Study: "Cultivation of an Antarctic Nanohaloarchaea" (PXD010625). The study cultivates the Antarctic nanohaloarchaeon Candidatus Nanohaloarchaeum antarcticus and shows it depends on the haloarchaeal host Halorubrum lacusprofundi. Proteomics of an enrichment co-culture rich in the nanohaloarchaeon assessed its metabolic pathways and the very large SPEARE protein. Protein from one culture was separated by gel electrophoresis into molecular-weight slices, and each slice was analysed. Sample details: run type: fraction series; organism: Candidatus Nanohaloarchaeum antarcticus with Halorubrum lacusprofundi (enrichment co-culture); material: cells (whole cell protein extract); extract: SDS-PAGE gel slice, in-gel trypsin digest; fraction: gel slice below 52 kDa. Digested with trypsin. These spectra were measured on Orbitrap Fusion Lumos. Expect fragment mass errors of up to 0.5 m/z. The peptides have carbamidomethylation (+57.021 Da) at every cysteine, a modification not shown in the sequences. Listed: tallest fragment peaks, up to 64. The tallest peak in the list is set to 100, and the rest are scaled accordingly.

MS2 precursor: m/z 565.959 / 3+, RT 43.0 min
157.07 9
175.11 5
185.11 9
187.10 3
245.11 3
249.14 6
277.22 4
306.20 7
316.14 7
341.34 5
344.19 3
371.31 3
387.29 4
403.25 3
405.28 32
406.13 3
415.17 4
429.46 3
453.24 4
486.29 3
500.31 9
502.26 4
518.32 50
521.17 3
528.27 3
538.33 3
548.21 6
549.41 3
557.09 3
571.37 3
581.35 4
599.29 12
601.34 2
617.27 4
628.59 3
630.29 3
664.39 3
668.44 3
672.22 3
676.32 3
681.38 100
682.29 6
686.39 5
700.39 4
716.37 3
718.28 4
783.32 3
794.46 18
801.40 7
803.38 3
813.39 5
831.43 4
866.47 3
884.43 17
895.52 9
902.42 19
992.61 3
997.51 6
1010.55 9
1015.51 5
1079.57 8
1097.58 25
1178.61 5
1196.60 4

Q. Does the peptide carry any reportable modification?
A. Negative.

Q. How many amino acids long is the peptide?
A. 15 residues long.

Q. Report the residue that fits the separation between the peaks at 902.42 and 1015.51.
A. The gap amounts to 113.09; the matching residue is leucine or isoleucine (L/I) at residue mass 113.08.

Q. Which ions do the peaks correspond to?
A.
y1 +R: 175.11
y2 +M: 306.20
y3 +V: 405.28
y4 +L: 518.32
y5 +Y: 681.38
y6 +L: 794.46
y7 +T: 895.52
y8 +D: 1010.55
y9 +S: 1097.58
y10 +V: 1196.60
b2 +AL: 185.11
b4 +AD: 371.31
b6 +EV: 599.29
b7 +S: 686.39
b8 +D: 801.40
b9 +T: 902.42
b10 +L: 1015.51
b11 +Y: 1178.61
y5-NH3: 664.39
y9-H2O: 1079.57
b8-H2O: 783.32
b9-H2O: 884.43
b10-H2O: 997.51
a6: 571.37
a2 or y1-H2O: 157.07
b5 or y4-H2O: 500.31
y3 13C: 406.13
y5 13C: 682.29

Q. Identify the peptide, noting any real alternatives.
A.
1) ALADEVSDTLYLVMR (almost certain)

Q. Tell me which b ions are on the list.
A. b2, b4, b6, b7, b8, b9, b10 and b11.

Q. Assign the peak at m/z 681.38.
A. m/z 681.38 corresponds to y5, i.e. the last 5 residues (YLVMR), charge 1+.

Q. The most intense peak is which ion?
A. That peak, m/z 681.38, is y5: the last 5 residues (YLVMR), charge 1+.

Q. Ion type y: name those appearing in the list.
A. y1, y2, y3, y4, y5, y6, y7, y8, y9 and y10.